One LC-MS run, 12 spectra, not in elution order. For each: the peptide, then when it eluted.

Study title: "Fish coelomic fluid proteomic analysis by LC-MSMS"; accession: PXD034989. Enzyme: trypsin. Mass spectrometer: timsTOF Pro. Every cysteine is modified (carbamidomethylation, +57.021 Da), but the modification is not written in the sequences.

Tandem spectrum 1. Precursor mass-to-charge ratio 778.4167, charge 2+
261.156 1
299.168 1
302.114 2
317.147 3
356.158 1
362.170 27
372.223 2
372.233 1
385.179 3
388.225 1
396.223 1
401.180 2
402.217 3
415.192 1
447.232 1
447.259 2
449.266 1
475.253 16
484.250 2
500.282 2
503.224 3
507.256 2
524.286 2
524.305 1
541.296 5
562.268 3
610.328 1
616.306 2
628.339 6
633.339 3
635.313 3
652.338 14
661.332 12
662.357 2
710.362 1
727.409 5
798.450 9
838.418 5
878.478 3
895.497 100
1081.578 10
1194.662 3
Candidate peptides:
  DVFLWPAVQQQPK (99%)
Assigned peaks:
261.156 1 ?
299.168 1 int AVQ
302.114 2 ?
317.147 3 ?
356.158 1 ?
362.170 27 b3
372.223 2 y3
372.233 1 ?
385.179 3 int QQQ
388.225 1 ?
396.223 1 int PAVQ
401.180 2 ?
402.217 3 ?
415.192 1 ?
447.232 1 ?
447.259 2 a4
449.266 1 ?
475.253 16 b4
484.250 2 int VQQQ
500.282 2 y4
503.224 3 ?
507.256 2 ?
524.286 2 int PAVQQ
524.305 1 ?
541.296 5 y9^2
562.268 3 ?
610.328 1 ?
616.306 2 ?
628.339 6 y5
633.339 3 a5
635.313 3 ?
652.338 14 int PAVQQQ
661.332 12 b5
662.357 2 ?
710.362 1 ?
727.409 5 y6
798.450 9 y7
838.418 5 ?
878.478 3 y8-NH3
895.497 100 y8
1081.578 10 y9
1194.662 3 y10
RT (min): 75.4

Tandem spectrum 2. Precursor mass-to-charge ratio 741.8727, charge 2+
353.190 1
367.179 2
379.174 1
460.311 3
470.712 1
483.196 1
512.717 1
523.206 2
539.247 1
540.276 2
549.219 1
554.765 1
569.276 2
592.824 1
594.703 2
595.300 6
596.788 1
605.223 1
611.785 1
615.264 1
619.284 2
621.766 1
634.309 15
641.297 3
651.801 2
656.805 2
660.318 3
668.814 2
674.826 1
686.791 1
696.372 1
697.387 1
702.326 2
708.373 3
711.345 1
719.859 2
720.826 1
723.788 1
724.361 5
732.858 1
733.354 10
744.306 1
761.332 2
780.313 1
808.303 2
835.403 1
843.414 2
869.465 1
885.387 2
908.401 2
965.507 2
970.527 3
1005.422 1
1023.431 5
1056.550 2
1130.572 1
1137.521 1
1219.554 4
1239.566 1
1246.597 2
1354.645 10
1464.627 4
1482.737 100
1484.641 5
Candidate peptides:
  KSHCTFFDLTVK (99%)
Assigned peaks:
353.190 1 b3
367.179 2 ?
379.174 1 ?
460.311 3 y4
470.712 1 ?
483.196 1 ?
512.717 1 ?
523.206 2 ?
539.247 1 ?
540.276 2 ?
549.219 1 ?
554.765 1 ?
569.276 2 ?
592.824 1 ?
594.703 2 ?
595.300 6 ?
596.788 1 ?
605.223 1 ?
611.785 1 ?
615.264 1 ?
619.284 2 b10^2
621.766 1 ?
634.309 15 y10^2
641.297 3 ?
651.801 2 ?
656.805 2 ?
660.318 3 b11-NH3^2
668.814 2 b11^2
674.826 1 ?
686.791 1 ?
696.372 1 ?
697.387 1 ?
702.326 2 ?
708.373 3 ?
711.345 1 ?
719.859 2 ?
720.826 1 ?
723.788 1 ?
724.361 5 ?
732.858 1 p-H2O^2
733.354 10 p-NH3^2
744.306 1 b6-NH3
761.332 2 b6
780.313 1 ?
808.303 2 ?
835.403 1 ?
843.414 2 ?
869.465 1 y7
885.387 2 ?
908.401 2 b7
965.507 2 ?
970.527 3 y8
1005.422 1 b8-H2O
1023.431 5 b8
1056.550 2 ?
1130.572 1 y9
1137.521 1 ?
1219.554 4 b10-H2O
1239.566 1 ?
1246.597 2 ?
1354.645 10 y11
1464.627 4 ?
1482.737 100 p
1484.641 5 ?
RT (min): 42.7

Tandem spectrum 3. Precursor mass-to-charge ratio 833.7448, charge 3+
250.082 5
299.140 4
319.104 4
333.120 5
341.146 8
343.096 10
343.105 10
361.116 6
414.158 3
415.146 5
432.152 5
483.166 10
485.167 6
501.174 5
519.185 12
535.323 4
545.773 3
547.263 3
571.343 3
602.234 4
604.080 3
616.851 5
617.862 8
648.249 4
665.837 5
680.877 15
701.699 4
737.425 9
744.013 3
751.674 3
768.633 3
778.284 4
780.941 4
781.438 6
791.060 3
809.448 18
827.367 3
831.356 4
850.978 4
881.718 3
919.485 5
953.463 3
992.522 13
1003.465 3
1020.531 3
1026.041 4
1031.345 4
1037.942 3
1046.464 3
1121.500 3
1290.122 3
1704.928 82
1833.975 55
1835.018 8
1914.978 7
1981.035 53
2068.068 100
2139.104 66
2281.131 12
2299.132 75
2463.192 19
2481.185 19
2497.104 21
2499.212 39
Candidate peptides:
  EACASFESGSIQYRPVGIALDTK (99%)
Assigned peaks:
250.082 5 ?
299.140 4 ?
319.104 4 int CAS
333.120 5 a3
341.146 8 ?
343.096 10 ?
343.105 10 b3-H2O
361.116 6 b3
414.158 3 ?
415.146 5 ?
432.152 5 b4
483.166 10 ?
485.167 6 ?
501.174 5 b5-H2O
519.185 12 b5
535.323 4 y10^2
545.773 3 ?
547.263 3 ?
571.343 3 ?
602.234 4 ?
604.080 3 ?
616.851 5 y11^2
617.862 8 ?
648.249 4 b6-H2O
665.837 5 ?
680.877 15 y12^2
701.699 4 ?
737.425 9 y13^2
744.013 3 ?
751.674 3 ?
768.633 3 ?
778.284 4 ?
780.941 4 y14^2
781.438 6 y14^2+i
791.060 3 ?
809.448 18 y15^2
827.367 3 ?
831.356 4 ?
850.978 4 ?
881.718 3 ?
919.485 5 ?
953.463 3 ?
992.522 13 ?
1003.465 3 b19-H2O^2
1020.531 3 ?
1026.041 4 ?
1031.345 4 ?
1037.942 3 ?
1046.464 3 ?
1121.500 3 ?
1290.122 3 ?
1704.928 82 y16
1833.975 55 y17
1835.018 8 ?
1914.978 7 ?
1981.035 53 y18
2068.068 100 y19
2139.104 66 y20
2281.131 12 y21-H2O
2299.132 75 y21
2463.192 19 ?
2481.185 19 ?
2497.104 21 ?
2499.212 39 p
RT (min): 66.8

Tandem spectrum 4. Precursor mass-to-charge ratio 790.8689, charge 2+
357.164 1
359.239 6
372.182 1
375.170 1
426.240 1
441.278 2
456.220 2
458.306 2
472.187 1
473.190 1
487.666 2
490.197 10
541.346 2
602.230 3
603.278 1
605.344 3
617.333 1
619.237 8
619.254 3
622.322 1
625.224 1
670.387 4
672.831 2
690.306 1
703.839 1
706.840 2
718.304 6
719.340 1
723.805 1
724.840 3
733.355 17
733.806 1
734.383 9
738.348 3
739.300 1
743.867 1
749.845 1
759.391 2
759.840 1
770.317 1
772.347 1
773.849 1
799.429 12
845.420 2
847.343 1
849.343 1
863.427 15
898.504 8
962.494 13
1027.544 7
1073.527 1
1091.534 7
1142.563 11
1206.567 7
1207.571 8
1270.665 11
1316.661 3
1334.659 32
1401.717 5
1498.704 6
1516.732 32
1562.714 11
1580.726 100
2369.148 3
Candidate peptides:
  DMKDEVEEM[+15.9949]VLAR (99%)
Assigned peaks:
357.164 1 b3-H2O
359.239 6 y3
372.182 1 ?
375.170 1 b3
426.240 1 ?
441.278 2 y4-NH3
456.220 2 ?
458.306 2 y4
472.187 1 b4-H2O
473.190 1 int DEVE
487.666 2 ?
490.197 10 b4
541.346 2 y5-CH4SO
602.230 3 ?
603.278 1 ?
605.344 3 y5
617.333 1 ?
619.237 8 b5
619.254 3 ?
622.322 1 ?
625.224 1 ?
670.387 4 y6-CH4SO
672.831 2 ?
690.306 1 a6
703.839 1 ?
706.840 2 ?
718.304 6 b6
719.340 1 ?
723.805 1 ?
724.840 3 y12-NH3^2
733.355 17 y12^2
733.806 1 ?
734.383 9 y6
738.348 3 ?
739.300 1 ?
743.867 1 ?
749.845 1 ?
759.391 2 ?
759.840 1 ?
770.317 1 ?
772.347 1 ?
773.849 1 ?
799.429 12 y7-CH4SO
845.420 2 y7-H2O
847.343 1 b7
849.343 1 ?
863.427 15 y7
898.504 8 ?
962.494 13 y8
1027.544 7 y9-CH4SO
1073.527 1 y9-H2O
1091.534 7 y9
1142.563 11 y10-CH4SO
1206.567 7 y10
1207.571 8 y10+i
1270.665 11 y11-CH4SO
1316.661 3 y11-H2O
1334.659 32 y11
1401.717 5 ?
1498.704 6 ?
1516.732 32 ?
1562.714 11 ?
1580.726 100 p
2369.148 3 ?
RT (min): 55.6

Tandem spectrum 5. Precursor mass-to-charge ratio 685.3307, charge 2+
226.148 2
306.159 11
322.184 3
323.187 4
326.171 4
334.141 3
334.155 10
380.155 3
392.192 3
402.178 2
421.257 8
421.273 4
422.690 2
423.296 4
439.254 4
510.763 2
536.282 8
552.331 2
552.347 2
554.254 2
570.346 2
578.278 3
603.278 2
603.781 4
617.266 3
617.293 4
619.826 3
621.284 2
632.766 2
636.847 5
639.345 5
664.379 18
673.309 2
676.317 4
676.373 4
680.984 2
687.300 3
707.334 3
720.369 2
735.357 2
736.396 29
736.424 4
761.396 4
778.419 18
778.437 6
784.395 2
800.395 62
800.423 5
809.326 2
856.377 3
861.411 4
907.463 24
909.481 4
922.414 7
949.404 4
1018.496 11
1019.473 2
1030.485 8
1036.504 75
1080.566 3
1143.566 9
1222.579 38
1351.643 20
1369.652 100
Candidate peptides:
  FWEENKDVFR (99%)
Assigned peaks:
226.148 2 ?
306.159 11 a2
322.184 3 y2
323.187 4 ?
326.171 4 ?
334.141 3 ?
334.155 10 b2
380.155 3 ?
392.192 3 ?
402.178 2 ?
421.257 8 y3
421.273 4 ?
422.690 2 ?
423.296 4 ?
439.254 4 ?
510.763 2 ?
536.282 8 y4
552.331 2 ?
552.347 2 ?
554.254 2 ?
570.346 2 ?
578.278 3 ?
603.278 2 y9-NH3^2
603.781 4 ?
617.266 3 ?
617.293 4 ?
619.826 3 ?
621.284 2 ?
632.766 2 ?
636.847 5 ?
639.345 5 ?
664.379 18 y5
673.309 2 ?
676.317 4 p-H2O^2
676.373 4 ?
680.984 2 ?
687.300 3 ?
707.334 3 ?
720.369 2 ?
735.357 2 ?
736.396 29 ?
736.424 4 ?
761.396 4 y6-NH3
778.419 18 y6
778.437 6 ?
784.395 2 ?
800.395 62 ?
800.423 5 ?
809.326 2 ?
856.377 3 ?
861.411 4 ?
907.463 24 y7
909.481 4 ?
922.414 7 ?
949.404 4 b7
1018.496 11 y8-H2O
1019.473 2 y8-NH3
1030.485 8 ?
1036.504 75 y8
1080.566 3 ?
1143.566 9 ?
1222.579 38 y9
1351.643 20 ?
1369.652 100 p
RT (min): 42.8

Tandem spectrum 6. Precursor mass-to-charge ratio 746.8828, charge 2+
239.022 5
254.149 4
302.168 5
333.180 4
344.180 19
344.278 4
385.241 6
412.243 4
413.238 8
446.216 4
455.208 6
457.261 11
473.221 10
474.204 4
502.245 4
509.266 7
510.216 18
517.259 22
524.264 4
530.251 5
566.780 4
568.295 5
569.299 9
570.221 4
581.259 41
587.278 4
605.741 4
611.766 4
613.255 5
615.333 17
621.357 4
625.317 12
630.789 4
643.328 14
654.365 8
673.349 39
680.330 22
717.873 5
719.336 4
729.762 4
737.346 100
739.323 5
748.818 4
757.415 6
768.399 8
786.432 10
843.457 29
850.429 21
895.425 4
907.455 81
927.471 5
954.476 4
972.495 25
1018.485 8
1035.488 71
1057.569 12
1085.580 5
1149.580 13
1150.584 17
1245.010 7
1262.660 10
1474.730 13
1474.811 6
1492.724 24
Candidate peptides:
  TELLEGIGVASM[+15.9949]EK (99%)
Assigned peaks:
239.022 5 ?
254.149 4 ?
302.168 5 ?
333.180 4 ?
344.180 19 b3
344.278 4 ?
385.241 6 ?
412.243 4 ?
413.238 8 int LLEG
446.216 4 ?
455.208 6 ?
457.261 11 b4
473.221 10 ?
474.204 4 ?
502.245 4 ?
509.266 7 ?
510.216 18 y4
517.259 22 y5-CH4SO
524.264 4 ?
530.251 5 ?
566.780 4 y11-NH3^2
568.295 5 b5-H2O
569.299 9 ?
570.221 4 ?
581.259 41 y5
587.278 4 ?
605.741 4 ?
611.766 4 ?
613.255 5 ?
615.333 17 a6
621.357 4 ?
625.317 12 b6-H2O
630.789 4 ?
643.328 14 b6
654.365 8 ?
673.349 39 y7-CH4SO
680.330 22 y6
717.873 5 ?
719.336 4 y7-H2O
729.762 4 ?
737.346 100 y7
739.323 5 ?
748.818 4 ?
757.415 6 ?
768.399 8 ?
786.432 10 y8-CH4SO
843.457 29 y9-CH4SO
850.429 21 y8
895.425 4 ?
907.455 81 y9
927.471 5 ?
954.476 4 ?
972.495 25 y10-CH4SO
1018.485 8 y10-H2O
1035.488 71 ?
1057.569 12 ?
1085.580 5 y11-CH4SO
1149.580 13 y11
1150.584 17 y11+i
1245.010 7 ?
1262.660 10 y12
1474.730 13 ?
1474.811 6 ?
1492.724 24 ?
RT (min): 57.9

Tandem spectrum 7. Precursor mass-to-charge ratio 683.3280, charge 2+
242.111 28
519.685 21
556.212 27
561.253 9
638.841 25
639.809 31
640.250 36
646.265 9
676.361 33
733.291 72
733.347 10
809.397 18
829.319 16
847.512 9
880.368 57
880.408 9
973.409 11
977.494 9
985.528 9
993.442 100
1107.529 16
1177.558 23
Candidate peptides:
  STAILFSCDHSK (99%)
Assigned peaks:
242.111 28 b3-H2O
519.685 21 ?
556.212 27 ?
561.253 9 ?
638.841 25 ?
639.809 31 y11^2
640.250 36 ?
646.265 9 y5
676.361 33 ?
733.291 72 y6
733.347 10 ?
809.397 18 ?
829.319 16 ?
847.512 9 ?
880.368 57 y7
880.408 9 b8
973.409 11 ?
977.494 9 ?
985.528 9 ?
993.442 100 y8
1107.529 16 ?
1177.558 23 y10
RT (min): 28.5

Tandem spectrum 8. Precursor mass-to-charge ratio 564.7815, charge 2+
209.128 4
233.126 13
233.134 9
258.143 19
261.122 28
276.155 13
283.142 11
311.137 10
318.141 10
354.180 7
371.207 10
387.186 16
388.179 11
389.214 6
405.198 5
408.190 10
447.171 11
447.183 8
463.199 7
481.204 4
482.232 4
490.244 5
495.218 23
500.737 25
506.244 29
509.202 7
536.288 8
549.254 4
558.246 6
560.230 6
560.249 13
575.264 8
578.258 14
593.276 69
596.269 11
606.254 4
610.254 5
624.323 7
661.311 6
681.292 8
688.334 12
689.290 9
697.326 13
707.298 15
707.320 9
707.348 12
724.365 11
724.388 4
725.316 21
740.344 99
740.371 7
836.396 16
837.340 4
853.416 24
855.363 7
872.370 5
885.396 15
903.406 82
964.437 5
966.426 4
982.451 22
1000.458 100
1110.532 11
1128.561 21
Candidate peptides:
  KPYFSTEEK (99%)
Assigned peaks:
209.128 4 b2-NH3
233.126 13 int PY-CO
233.134 9 ?
258.143 19 y2-H2O
261.122 28 int PY
276.155 13 y2
283.142 11 int YF-CO
311.137 10 int YF
318.141 10 ?
354.180 7 ?
371.207 10 b3-H2O
387.186 16 y3-H2O
388.179 11 ?
389.214 6 b3
405.198 5 y3
408.190 10 int PYF
447.171 11 int STEE
447.183 8 ?
463.199 7 ?
481.204 4 ?
482.232 4 ?
490.244 5 ?
495.218 23 ?
500.737 25 y8^2
506.244 29 y4
509.202 7 ?
536.288 8 b4
549.254 4 ?
558.246 6 ?
560.230 6 ?
560.249 13 ?
575.264 8 y5-H2O
578.258 14 ?
593.276 69 y5
596.269 11 int PYFST
606.254 4 ?
610.254 5 ?
624.323 7 ?
661.311 6 ?
681.292 8 ?
688.334 12 ?
689.290 9 ?
697.326 13 ?
707.298 15 ?
707.320 9 ?
707.348 12 ?
724.365 11 b6
724.388 4 ?
725.316 21 int PYFSTE
740.344 99 y6
740.371 7 ?
836.396 16 ?
837.340 4 ?
853.416 24 ?
855.363 7 ?
872.370 5 ?
885.396 15 y7-H2O
903.406 82 y7
964.437 5 b8-H2O
966.426 4 ?
982.451 22 b8
1000.458 100 y8
1110.532 11 ?
1128.561 21 p
RT (min): 6.5

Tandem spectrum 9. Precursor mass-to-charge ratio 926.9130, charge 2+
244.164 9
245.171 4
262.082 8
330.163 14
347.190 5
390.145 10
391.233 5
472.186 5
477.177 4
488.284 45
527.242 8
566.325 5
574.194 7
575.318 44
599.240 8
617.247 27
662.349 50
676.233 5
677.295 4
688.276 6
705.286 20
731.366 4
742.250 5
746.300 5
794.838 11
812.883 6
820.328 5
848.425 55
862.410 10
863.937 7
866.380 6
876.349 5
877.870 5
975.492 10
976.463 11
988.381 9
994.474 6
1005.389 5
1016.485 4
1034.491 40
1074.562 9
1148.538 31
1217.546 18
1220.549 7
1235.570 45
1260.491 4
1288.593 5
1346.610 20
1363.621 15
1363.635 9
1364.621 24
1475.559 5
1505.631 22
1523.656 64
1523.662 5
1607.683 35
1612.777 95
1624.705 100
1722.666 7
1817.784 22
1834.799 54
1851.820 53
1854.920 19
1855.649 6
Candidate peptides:
  DITCQSNGEWSSPFPK (99%)
Assigned peaks:
244.164 9 y2
245.171 4 ?
262.082 8 int TC
330.163 14 b3
347.190 5 ?
390.145 10 int TCQ
391.233 5 y3
472.186 5 b4-H2O
477.177 4 int TCQS
488.284 45 y4
527.242 8 ?
566.325 5 ?
574.194 7 ?
575.318 44 y5
599.240 8 ?
617.247 27 ?
662.349 50 y6
676.233 5 ?
677.295 4 a6
688.276 6 ?
705.286 20 b6
731.366 4 ?
742.250 5 ?
746.300 5 ?
794.838 11 ?
812.883 6 ?
820.328 5 ?
848.425 55 y7
862.410 10 ?
863.937 7 ?
866.380 6 ?
876.349 5 b8
877.870 5 ?
975.492 10 ?
976.463 11 ?
988.381 9 ?
994.474 6 ?
1005.389 5 b9
1016.485 4 y9-H2O
1034.491 40 y9
1074.562 9 ?
1148.538 31 y10
1217.546 18 y11-H2O
1220.549 7 ?
1235.570 45 y11
1260.491 4 b11-H2O
1288.593 5 ?
1346.610 20 y12-NH3
1363.621 15 y12
1363.635 9 ?
1364.621 24 y12+i
1475.559 5 ?
1505.631 22 y13-H2O
1523.656 64 y13
1523.662 5 ?
1607.683 35 y14-NH3
1612.777 95 ?
1624.705 100 y14
1722.666 7 ?
1817.784 22 ?
1834.799 54 ?
1851.820 53 ?
1854.920 19 ?
1855.649 6 ?
RT (min): 61.2

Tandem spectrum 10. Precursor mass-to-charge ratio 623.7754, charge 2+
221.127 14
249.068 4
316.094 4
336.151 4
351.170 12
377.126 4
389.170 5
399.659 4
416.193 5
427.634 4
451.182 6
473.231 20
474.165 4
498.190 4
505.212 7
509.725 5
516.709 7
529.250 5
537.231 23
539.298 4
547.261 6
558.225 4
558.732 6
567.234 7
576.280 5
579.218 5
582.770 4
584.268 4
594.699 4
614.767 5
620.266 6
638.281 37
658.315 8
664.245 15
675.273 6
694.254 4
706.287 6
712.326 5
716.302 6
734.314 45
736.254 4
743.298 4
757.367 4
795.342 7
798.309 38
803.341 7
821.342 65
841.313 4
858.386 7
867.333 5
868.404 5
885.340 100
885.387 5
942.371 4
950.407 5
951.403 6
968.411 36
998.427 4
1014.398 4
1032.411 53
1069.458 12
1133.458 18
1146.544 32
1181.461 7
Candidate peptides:
  LTFSCTGEGM[+15.9949]K (99%)
Assigned peaks:
221.127 14 ?
249.068 4 ?
316.094 4 ?
336.151 4 ?
351.170 12 y3
377.126 4 ?
389.170 5 ?
399.659 4 y7^2
416.193 5 ?
427.634 4 ?
451.182 6 ?
473.231 20 ?
474.165 4 ?
498.190 4 ?
505.212 7 ?
509.725 5 ?
516.709 7 y9^2
529.250 5 ?
537.231 23 y5
539.298 4 ?
547.261 6 ?
558.225 4 y10-H2O^2
558.732 6 y10-H2O^2+i
567.234 7 y10^2
576.280 5 ?
579.218 5 ?
582.770 4 ?
584.268 4 ?
594.699 4 ?
614.767 5 p-H2O^2
620.266 6 y6-H2O
638.281 37 y6
658.315 8 ?
664.245 15 ?
675.273 6 ?
694.254 4 ?
706.287 6 ?
712.326 5 ?
716.302 6 ?
734.314 45 y7-CH4SO
736.254 4 ?
743.298 4 ?
757.367 4 ?
795.342 7 ?
798.309 38 y7
803.341 7 ?
821.342 65 y8-CH4SO
841.313 4 ?
858.386 7 ?
867.333 5 y8-H2O
868.404 5 ?
885.340 100 y8
885.387 5 ?
942.371 4 ?
950.407 5 ?
951.403 6 ?
968.411 36 y9-CH4SO
998.427 4 ?
1014.398 4 y9-H2O
1032.411 53 y9
1069.458 12 y10-CH4SO
1133.458 18 y10
1146.544 32 ?
1181.461 7 ?
RT (min): 24.5

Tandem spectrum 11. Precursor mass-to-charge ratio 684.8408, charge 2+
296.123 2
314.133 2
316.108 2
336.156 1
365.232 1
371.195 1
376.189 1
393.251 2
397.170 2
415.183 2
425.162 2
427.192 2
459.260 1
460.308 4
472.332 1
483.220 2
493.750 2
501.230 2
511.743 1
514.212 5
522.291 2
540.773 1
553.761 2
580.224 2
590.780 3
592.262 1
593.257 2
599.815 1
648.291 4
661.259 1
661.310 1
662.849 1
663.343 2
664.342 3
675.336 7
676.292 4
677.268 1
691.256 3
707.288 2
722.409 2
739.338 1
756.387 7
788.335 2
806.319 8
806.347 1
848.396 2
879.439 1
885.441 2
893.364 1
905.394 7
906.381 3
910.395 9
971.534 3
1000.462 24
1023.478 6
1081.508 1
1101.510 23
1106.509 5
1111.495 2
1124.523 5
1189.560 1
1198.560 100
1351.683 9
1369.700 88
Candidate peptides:
  AVPTDEAYEVFK (99%)
Assigned peaks:
296.123 2 int PTD-H2O
314.133 2 int PTD
316.108 2 ?
336.156 1 ?
365.232 1 ?
371.195 1 ?
376.189 1 int EVF
393.251 2 y3
397.170 2 ?
415.183 2 ?
425.162 2 ?
427.192 2 ?
459.260 1 ?
460.308 4 ?
472.332 1 ?
483.220 2 ?
493.750 2 ?
501.230 2 ?
511.743 1 ?
514.212 5 int PTDEA
522.291 2 y4
540.773 1 ?
553.761 2 ?
580.224 2 ?
590.780 3 y10-H2O^2
592.262 1 ?
593.257 2 ?
599.815 1 ?
648.291 4 ?
661.259 1 ?
661.310 1 ?
662.849 1 ?
663.343 2 ?
664.342 3 ?
675.336 7 ?
676.292 4 ?
677.268 1 ?
691.256 3 ?
707.288 2 ?
722.409 2 ?
739.338 1 ?
756.387 7 y6
788.335 2 ?
806.319 8 ?
806.347 1 ?
848.396 2 ?
879.439 1 ?
885.441 2 y7
893.364 1 ?
905.394 7 ?
906.381 3 ?
910.395 9 ?
971.534 3 ?
1000.462 24 y8
1023.478 6 ?
1081.508 1 ?
1101.510 23 y9
1106.509 5 ?
1111.495 2 ?
1124.523 5 ?
1189.560 1 ?
1198.560 100 y10
1351.683 9 ?
1369.700 88 ?
RT (min): 56.9

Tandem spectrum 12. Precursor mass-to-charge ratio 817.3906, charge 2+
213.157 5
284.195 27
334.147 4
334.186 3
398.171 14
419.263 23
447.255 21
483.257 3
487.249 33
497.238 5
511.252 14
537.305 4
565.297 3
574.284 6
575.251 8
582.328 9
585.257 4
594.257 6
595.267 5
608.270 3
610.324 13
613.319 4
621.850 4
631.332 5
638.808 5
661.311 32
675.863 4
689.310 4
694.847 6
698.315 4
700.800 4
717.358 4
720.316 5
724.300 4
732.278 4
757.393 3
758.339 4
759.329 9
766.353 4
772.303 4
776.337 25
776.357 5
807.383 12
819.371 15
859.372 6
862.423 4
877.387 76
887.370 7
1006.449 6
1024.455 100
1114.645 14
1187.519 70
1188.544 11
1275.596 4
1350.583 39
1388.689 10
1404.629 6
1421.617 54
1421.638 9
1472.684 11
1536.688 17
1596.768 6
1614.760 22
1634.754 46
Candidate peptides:
  LVAYYFTDSSPNEK (99%)
Assigned peaks:
213.157 5 b2
284.195 27 b3
334.147 4 ?
334.186 3 ?
398.171 14 int AYY
419.263 23 a4
447.255 21 b4
483.257 3 ?
487.249 33 y4
497.238 5 int VAYY
511.252 14 ?
537.305 4 ?
565.297 3 ?
574.284 6 y5
575.251 8 int YYFT
582.328 9 a5
585.257 4 y10-H2O^2
594.257 6 y10^2
595.267 5 ?
608.270 3 ?
610.324 13 b5
613.319 4 ?
621.850 4 ?
631.332 5 ?
638.808 5 ?
661.311 32 y6
675.863 4 ?
689.310 4 ?
694.847 6 ?
698.315 4 ?
700.800 4 ?
717.358 4 ?
720.316 5 ?
724.300 4 ?
732.278 4 ?
757.393 3 b6
758.339 4 y7-H2O
759.329 9 ?
766.353 4 ?
772.303 4 ?
776.337 25 y7
776.357 5 ?
807.383 12 ?
819.371 15 ?
859.372 6 y8-H2O
862.423 4 ?
877.387 76 y8
887.370 7 ?
1006.449 6 y9-H2O
1024.455 100 y9
1114.645 14 ?
1187.519 70 y10
1188.544 11 ?
1275.596 4 ?
1350.583 39 y11
1388.689 10 ?
1404.629 6 ?
1421.617 54 y12
1421.638 9 ?
1472.684 11 ?
1536.688 17 ?
1596.768 6 ?
1614.760 22 ?
1634.754 46 ?
RT (min): 52.8